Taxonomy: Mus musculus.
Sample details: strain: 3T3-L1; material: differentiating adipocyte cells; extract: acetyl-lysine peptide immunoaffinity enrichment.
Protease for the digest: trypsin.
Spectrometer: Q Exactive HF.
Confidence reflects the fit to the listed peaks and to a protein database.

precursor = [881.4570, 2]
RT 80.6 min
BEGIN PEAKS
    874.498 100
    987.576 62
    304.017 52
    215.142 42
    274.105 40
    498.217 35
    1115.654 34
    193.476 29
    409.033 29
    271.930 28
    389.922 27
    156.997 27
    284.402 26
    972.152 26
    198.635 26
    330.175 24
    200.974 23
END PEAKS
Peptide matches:
1) ELTGDMQLSK[+42.0106]SEILR (prob. 0.60)
2) something unlisted (prob. 0.40)
Measured neutral mass: 1760.899 Da
Ion assignments: y7 (874.498); y8 (987.576); y9 (1115.654); b5-H2O (498.217); a2 (215.142); int(TGD) (274.105)